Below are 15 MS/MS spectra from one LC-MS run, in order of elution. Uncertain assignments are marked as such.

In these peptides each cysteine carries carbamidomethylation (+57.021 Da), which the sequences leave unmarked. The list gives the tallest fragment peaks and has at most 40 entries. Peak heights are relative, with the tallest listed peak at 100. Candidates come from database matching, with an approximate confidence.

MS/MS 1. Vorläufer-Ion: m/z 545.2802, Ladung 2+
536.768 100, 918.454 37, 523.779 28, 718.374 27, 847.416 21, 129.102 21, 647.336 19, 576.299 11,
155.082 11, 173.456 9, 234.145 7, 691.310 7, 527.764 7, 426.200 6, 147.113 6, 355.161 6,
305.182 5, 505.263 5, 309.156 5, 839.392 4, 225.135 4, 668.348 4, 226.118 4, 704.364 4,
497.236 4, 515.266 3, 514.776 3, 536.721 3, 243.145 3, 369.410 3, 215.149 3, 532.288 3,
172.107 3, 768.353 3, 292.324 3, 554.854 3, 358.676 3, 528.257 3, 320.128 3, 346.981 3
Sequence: [+43.0058]-KAEAAAAEASK (probable, 90%)
Peak assignments:
129.102 y1-H2O
147.113 y1
172.107 b1
215.149 a2
225.135 b2-H2O
226.118 b2-NH3
234.145 y2
243.145 b2
305.182 y3
355.161 b3-NH3
426.200 b4-NH3
497.236 b5-NH3
505.263 y5
536.768 parent-NH3^2+
576.299 y6
647.336 y7
718.374 y8
768.353 b8-NH3
839.392 b9-NH3
847.416 y9
918.454 y10

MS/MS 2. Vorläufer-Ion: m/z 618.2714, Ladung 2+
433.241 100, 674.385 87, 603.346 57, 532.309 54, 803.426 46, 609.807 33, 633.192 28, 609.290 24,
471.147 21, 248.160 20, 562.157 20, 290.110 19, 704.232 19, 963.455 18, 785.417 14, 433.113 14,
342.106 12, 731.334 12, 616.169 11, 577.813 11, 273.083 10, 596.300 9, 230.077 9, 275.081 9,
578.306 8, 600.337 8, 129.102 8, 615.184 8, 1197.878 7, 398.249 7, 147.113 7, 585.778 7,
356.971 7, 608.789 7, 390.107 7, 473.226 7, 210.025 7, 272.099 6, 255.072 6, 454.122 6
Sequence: [+43.0058]-DNCEAAVGQTK (probable, 90%)
Peak assignments:
129.102 y1-H2O
147.113 y1
248.160 y2
255.072 b2-H2O
273.083 b2
275.081 NC internal
433.113 b3
433.241 y4
473.226 y9-H2O^2+
532.309 y5
562.157 b4
603.346 y6
615.184 b5-H2O
616.169 b5-NH3
633.192 b5
674.385 y7
704.232 b6
785.417 y8-H2O
803.426 y8
963.455 y9

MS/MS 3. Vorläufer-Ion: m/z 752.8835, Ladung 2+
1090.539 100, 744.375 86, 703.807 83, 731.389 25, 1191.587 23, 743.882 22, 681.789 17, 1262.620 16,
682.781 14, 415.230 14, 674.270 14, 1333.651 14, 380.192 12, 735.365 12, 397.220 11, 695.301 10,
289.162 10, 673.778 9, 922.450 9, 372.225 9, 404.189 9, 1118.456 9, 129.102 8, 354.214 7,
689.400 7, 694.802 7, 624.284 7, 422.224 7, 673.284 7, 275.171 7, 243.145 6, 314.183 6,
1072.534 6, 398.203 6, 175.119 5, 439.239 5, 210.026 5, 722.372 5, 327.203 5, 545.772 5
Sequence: K[+43.0058]AATPAGQLSDSSTK (possible, 60%); [+43.0058]-KAATPAGQLSDSSTK (unlikely, 30%)
Peak assignments (best match):
129.102 y1-H2O
243.145 b2
314.183 b3
397.220 b4-H2O
398.203 b4-NH3
415.230 b4
422.224 y4
545.772 y11^2+
624.284 y6
743.882 parent-H2O^2+
744.375 parent-NH3^2+
922.450 y9
1072.534 y11-H2O
1090.539 y11
1191.587 y12
1262.620 y13
1333.651 y14

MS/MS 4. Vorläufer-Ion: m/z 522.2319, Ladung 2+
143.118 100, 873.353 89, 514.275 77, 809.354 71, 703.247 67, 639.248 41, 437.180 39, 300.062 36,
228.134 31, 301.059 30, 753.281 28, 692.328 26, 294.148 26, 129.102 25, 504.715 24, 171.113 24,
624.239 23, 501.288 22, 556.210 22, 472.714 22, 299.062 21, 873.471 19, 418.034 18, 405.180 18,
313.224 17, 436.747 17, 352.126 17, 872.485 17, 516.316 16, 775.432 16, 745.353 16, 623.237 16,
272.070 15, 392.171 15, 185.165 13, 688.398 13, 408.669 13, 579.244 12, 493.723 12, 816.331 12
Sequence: GLGLMM[+31.9898]DM[+15.9949]K (possible, 50%); GLGLM[+31.9898]MDM[+15.9949]K (unlikely, 35%)
Peak assignments (best match):
129.102 y1-H2O
143.118 a2
171.113 b2
228.134 b3
294.148 y2
352.126 y5^2+
405.180 y7-CH4SO^2+
408.669 y6^2+
437.180 y7^2+
493.723 y8^2+
639.248 y5-CH4SO
703.247 y5
809.354 y7-CH4SO
816.331 y6
873.353 y7

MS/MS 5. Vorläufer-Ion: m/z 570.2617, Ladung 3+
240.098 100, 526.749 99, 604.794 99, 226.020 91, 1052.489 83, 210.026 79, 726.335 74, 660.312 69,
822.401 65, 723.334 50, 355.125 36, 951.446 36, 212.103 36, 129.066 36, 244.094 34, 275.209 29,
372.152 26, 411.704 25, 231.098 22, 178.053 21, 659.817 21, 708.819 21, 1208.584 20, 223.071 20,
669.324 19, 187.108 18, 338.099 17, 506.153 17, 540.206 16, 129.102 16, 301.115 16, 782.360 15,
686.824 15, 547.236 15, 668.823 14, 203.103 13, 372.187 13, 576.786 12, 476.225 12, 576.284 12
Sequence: EQDQGVTEVDW[+31.9898]DKK (probable, 85%)
Peak assignments:
129.102 y1-H2O
187.108 y3-NH3^2+
203.103 TE-CO internal
231.098 TE internal
240.098 b2-H2O
244.094 QD internal
275.209 y2
301.115 DQG internal
355.125 b3-H2O
372.152 QDQ internal
411.704 y6^2+
476.225 y7^2+
526.749 y8^2+
540.206 b5-H2O
576.284 y9^2+
576.786 y9^2+ isotope
604.794 y10^2+
659.817 y11-H2O^2+
660.312 y11-NH3^2+
668.823 y11^2+
669.324 y11^2+ isotope
723.334 y5
726.335 y12^2+
822.401 y6
951.446 y7
1052.489 y8
1208.584 y10

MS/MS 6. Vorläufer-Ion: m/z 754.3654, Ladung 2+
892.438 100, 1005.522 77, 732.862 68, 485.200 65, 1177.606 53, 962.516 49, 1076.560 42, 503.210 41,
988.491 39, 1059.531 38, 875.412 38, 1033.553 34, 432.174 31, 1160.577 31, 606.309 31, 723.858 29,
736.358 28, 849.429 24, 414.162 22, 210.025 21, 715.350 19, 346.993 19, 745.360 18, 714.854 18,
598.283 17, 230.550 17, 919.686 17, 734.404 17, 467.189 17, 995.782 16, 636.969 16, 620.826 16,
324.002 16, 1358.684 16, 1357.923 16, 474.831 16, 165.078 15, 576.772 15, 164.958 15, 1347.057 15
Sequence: DSQTAIDK[+43.0058]ADTTAK (unlikely, 30%)
Peak assignments:
414.162 b4-H2O
432.174 b4
485.200 b5-H2O
503.210 b5
598.283 b6-H2O
606.309 y6
745.360 parent-H2O^2+
875.412 y8-NH3
892.438 y8
988.491 y9-NH3
1005.522 y9
1059.531 y10-NH3
1076.560 y10
1160.577 y11-NH3
1177.606 y11

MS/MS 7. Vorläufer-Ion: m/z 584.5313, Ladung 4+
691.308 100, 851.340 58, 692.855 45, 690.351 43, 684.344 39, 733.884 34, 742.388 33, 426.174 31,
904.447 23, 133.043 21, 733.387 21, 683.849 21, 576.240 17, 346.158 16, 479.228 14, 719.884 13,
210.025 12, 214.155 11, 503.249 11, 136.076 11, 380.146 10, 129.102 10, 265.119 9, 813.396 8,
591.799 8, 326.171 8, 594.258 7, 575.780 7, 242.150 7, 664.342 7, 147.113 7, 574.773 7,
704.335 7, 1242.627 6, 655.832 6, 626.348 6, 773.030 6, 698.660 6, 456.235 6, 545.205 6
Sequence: QITMKN[+0.9840]GRPATQGVCPDCATK with an M+1 precursor (probable, 85%); QITMKNGRPATQ[+0.9840]GVCPDCATK with an M+1 precursor (unlikely, 5%)
Peak assignments (best match):
129.102 y1-H2O
133.043 imm. C(cam)
147.113 y1
214.155 a2
242.150 b2
326.171 b3-NH3
346.158 y6^2+
426.174 y7^2+
479.228 y4
545.205 PDCAT internal
576.240 y5-H2O
591.799 b11-NH3^2+
594.258 y5
655.832 b12-NH3^2+
664.342 b12^2+
683.849 b13-H2O^2+
684.344 b13-NH3^2+
691.308 y6
692.855 b13^2+
733.387 b14-H2O^2+
733.884 b14-H2O^2+ isotope
742.388 b14^2+
813.396 b15-H2O^2+
851.340 y7

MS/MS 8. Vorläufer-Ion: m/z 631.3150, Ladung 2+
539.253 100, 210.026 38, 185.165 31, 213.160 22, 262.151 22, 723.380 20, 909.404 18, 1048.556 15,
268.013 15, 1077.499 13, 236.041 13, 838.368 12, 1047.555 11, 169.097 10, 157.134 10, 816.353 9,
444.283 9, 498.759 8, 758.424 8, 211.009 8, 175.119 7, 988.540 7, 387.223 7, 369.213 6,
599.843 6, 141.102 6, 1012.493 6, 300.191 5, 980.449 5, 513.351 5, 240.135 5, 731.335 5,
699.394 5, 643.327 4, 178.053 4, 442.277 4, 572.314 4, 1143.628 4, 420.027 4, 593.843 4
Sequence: AIPAAGEQFN[+0.9840]SR (probable, 95%)
Peak assignments:
157.134 a2
175.119 y1
240.135 PAA internal
262.151 y2
539.253 y10^2+
838.368 y7
909.404 y8
980.449 y9
1077.499 y10

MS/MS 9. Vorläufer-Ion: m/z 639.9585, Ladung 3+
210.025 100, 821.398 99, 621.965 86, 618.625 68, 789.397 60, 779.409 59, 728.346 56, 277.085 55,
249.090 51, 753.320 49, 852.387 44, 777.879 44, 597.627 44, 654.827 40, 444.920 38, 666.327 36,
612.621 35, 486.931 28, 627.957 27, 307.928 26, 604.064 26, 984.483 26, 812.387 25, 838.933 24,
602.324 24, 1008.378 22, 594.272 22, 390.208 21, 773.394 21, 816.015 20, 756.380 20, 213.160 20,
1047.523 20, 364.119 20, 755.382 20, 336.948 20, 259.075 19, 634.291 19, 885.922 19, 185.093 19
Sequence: M[+15.9949]ESVMEDATILM[+31.9898]TDRK (unlikely, 25%); M[+15.9949]ESVM[+31.9898]EDATILMTDRK (unlikely, 10%)
Peak assignments (best match):
249.090 a2
259.075 b2-H2O
277.085 b2
364.119 b3
390.208 ILM[+31.9898] internal
618.625 parent-CH4SO^3+
634.291 parent-NH3^3+
728.346 y12^2+
777.879 y13^2+
812.387 y14-H2O^2+
821.398 y14^2+
885.922 y15^2+

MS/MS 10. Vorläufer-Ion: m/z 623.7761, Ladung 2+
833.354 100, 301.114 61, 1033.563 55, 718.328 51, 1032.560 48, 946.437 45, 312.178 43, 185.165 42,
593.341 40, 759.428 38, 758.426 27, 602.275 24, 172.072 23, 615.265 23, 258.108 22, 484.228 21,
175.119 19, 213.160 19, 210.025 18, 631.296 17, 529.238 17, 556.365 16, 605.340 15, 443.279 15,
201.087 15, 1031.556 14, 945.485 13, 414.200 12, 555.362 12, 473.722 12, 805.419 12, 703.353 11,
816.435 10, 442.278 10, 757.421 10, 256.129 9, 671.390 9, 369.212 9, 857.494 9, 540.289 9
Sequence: [+43.0058]-GAEIDSFGDHR (probable, 85%)
Peak assignments:
172.072 b2
175.119 y1
201.087 AE internal
301.114 b3
312.178 y2
414.200 b4
473.722 y8^2+
484.228 y4
529.238 y9-H2O^2+
615.265 parent-NH3^2+
631.296 y5
718.328 y6
833.354 y7
946.437 y8

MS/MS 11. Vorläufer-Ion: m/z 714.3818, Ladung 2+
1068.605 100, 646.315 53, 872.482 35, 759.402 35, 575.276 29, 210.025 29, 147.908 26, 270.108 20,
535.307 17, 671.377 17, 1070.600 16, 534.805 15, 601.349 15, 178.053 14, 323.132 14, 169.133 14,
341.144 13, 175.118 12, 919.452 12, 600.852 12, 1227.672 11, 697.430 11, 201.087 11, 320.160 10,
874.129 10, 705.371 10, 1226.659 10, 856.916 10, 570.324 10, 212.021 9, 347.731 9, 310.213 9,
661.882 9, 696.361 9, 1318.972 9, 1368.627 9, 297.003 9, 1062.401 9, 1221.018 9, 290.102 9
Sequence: EASAPVLLAGDIDR with an M+1 precursor (confident, 99%)
Peak assignments:
175.118 y1
201.087 b2
270.108 b3-H2O
310.213 PVL internal
341.144 b4-H2O
534.805 y10^2+
535.307 y10^2+ isotope
570.324 y11^2+
575.276 y5
646.315 y6
705.371 parent-NH3^2+
759.402 y7
872.482 y8
1068.605 y10

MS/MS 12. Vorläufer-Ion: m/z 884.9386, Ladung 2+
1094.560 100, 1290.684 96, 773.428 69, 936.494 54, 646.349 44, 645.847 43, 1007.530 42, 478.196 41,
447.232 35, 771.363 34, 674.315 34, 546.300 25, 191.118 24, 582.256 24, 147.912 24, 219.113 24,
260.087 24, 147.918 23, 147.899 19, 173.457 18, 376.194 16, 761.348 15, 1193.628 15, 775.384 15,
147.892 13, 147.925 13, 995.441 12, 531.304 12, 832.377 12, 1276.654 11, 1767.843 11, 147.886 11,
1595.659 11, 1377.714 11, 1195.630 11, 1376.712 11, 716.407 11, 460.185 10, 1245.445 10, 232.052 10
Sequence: AFSGDPVSAYGGIVASNR with an M+1 precursor (confident, 99%)
Peak assignments:
191.118 a2
219.113 b2
260.087 SGD internal
376.194 y3
447.232 y4
460.185 b5-H2O
478.196 b5
546.300 y5
645.847 y13^2+
646.349 y13^2+ isotope
674.315 b7
716.407 y7
761.348 b8
773.428 y8
775.384 y16^2+
832.377 b9
936.494 y9
995.441 b10
1007.530 y10
1094.560 y11
1193.628 y12
1290.684 y13

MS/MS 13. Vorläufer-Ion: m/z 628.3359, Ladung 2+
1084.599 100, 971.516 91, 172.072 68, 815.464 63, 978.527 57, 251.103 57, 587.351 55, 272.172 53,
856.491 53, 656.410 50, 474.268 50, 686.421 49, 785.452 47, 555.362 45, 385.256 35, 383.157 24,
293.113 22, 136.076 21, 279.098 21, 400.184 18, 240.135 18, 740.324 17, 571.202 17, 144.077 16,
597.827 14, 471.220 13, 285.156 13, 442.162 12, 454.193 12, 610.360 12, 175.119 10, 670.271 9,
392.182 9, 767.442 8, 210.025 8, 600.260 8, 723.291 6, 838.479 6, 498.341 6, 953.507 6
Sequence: [+43.0058]-QLDAETGLLPR (possible, 45%); [+43.0058]-QLDAETGILPR (possible, 45%)
Peak assignments (best match):
144.077 a1
172.072 b1
175.119 y1
272.172 y2
285.156 b2
383.157 b3-NH3
385.256 y3
400.184 b3
454.193 b4-NH3
471.220 b4
498.341 y4
555.362 y5
600.260 b5
656.410 y6
740.324 b7-H2O
767.442 y7-H2O
785.452 y7
838.479 y8-H2O
856.491 y8
953.507 y9-H2O
971.516 y9
1084.599 y10

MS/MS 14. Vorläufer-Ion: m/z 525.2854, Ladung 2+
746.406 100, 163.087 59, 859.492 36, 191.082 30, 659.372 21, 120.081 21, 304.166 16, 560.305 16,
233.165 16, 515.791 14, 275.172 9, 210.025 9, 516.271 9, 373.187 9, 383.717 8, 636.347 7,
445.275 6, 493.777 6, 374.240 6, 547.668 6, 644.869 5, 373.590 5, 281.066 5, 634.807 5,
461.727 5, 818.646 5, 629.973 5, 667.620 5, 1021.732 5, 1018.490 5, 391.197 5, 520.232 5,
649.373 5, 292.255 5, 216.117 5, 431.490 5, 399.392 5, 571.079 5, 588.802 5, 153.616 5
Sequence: [+43.0058]-FLSVDAVQK (probable, 85%)
Peak assignments:
120.081 imm. F
163.087 a1
191.082 b1
275.172 y2
304.166 b2
373.187 b3-H2O
374.240 y3
391.197 b3
445.275 y4
560.305 y5
659.372 y6
746.406 y7
859.492 y8

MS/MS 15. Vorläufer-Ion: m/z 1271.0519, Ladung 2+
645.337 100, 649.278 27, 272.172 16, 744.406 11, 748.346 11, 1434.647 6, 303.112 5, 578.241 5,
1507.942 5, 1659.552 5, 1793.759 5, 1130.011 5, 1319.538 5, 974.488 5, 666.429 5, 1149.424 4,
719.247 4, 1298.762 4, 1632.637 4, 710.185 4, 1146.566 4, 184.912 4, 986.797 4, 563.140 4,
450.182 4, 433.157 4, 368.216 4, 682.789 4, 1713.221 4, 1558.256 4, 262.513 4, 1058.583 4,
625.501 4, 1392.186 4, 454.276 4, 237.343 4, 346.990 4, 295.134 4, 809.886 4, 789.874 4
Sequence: [+43.0058]-QMFQAVCAQCGQDTEVPFEPR (probable, 90%)
Peak assignments:
272.172 y2
303.112 b2
433.157 b3-NH3
450.182 b3
578.241 b4
645.337 y5
649.278 b5
744.406 y6
748.346 b6
974.488 y8
1434.647 y12
1793.759 y15

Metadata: Sampled organism(s): Dehalococcoides mccartyi CBDB1. The study examines how the proteome and the lysine acetylome of the organohalide-respiring bacterium Dehalococcoides mccartyi strain CBDB1 change across growth phases when it grows on 1,2,3-trichlorobenzene. Triplicate cultures were harvested in exponential and stationary phase. A second experiment also covered the inoculum and a control culture without electron acceptor, alongside transcript quantification of reductive dehalogenase genes. Experimental condition: strain: CBDB1; material: cells; medium: carbonate-buffered synthetic medium with acetate, hydrogen and 1,2,3-trichlorobenzene. For digestion, trypsin was used.